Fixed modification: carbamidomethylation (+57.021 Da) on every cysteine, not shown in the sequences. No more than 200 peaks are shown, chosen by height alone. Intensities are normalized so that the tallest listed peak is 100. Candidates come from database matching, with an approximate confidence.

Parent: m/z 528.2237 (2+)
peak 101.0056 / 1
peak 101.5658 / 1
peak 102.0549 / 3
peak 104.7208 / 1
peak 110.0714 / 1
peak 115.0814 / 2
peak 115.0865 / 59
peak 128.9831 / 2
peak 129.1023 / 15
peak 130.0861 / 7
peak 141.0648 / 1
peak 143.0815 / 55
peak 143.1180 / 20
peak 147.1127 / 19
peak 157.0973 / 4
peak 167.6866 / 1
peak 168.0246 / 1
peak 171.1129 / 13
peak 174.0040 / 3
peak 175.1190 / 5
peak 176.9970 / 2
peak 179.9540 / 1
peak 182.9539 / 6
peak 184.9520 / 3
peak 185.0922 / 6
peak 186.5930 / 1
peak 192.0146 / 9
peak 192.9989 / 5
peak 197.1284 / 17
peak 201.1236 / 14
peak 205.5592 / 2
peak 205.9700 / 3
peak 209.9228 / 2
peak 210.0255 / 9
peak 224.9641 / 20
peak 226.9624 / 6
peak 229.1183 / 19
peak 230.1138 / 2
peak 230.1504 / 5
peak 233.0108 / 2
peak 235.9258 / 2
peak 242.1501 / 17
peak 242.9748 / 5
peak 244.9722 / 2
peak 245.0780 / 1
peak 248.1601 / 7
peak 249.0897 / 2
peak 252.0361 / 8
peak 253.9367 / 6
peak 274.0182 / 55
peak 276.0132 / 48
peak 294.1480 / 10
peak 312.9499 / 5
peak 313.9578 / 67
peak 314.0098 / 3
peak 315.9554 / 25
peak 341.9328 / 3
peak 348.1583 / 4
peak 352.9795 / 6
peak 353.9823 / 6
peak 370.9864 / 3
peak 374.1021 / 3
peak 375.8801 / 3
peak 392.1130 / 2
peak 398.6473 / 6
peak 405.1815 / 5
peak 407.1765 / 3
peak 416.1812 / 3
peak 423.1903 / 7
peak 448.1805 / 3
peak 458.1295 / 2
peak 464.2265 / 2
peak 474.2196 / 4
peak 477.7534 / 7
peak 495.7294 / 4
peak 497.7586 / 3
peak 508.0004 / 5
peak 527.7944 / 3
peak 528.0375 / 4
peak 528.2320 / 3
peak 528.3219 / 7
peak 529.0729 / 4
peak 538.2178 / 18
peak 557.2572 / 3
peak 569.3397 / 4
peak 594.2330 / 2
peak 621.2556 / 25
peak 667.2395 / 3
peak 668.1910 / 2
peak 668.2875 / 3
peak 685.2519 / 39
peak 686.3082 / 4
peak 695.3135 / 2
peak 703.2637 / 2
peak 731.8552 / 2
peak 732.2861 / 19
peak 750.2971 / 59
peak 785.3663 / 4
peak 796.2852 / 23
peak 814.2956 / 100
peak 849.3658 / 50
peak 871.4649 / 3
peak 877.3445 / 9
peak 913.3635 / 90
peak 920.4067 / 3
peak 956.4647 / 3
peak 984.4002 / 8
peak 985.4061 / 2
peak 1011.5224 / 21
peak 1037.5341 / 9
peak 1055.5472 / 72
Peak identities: 147.11 is y1; 294.15 is y2; 423.19 is y3; 538.22 is y4; 685.25 is y5; 814.30 is y6; 913.36 is y7; 984.40 is y8; 143.08 is b2; 242.15 is b3; 129.10 is y1-H2O; 130.09 is y1-NH3; 230.15 is y2-CH4SO; 405.18 is y3-H2O; 474.22 is y4-CH4SO; 621.26 is y5-CH4SO; 667.24 is y5-H2O; 750.30 is y6-CH4SO; 796.29 is y6-H2O; 398.65 is y6-H2O^2; 849.37 is y7-CH4SO; 448.18 is y7-H2O^2; 920.41 is y8-CH4SO; 115.09 is a2; 374.10 is internal EM[Oxidation]D-H2O; 392.11 is internal EM[Oxidation]D; 102.05 is E immonium; 985.41 is y8 13C
Candidate: AAVEM[Oxidation]DEM[Oxidation]K
How sure: very high, 99%
PTMs: oxidation on M5 and oxidation on M8; Molecular formula: C41H70N10O18S2; Monoisotopic mass: 1054.4311 Da; Precursor mass error: +1.7 ppm; Backbone bonds with an ion: 8 of 8; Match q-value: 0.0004; From protein: Polyadenylate-binding protein 2-like (LOC104212623, A0A1U7VD59)

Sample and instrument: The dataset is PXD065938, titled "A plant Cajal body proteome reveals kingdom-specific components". Species of origin: Nicotiana benthamiana. Experimental condition: material: leaf nuclear fractions and isolated Cajal bodies; extract: fluorescence-activated sorted nuclei and particles, crosslink reversed; method: label-free, Orbitrap Exploris 480, top20 HCD; pooled peak list. Digested with trypsin. Where isotope peaks gave a fragment's charge, it was converted to its singly charged m/z.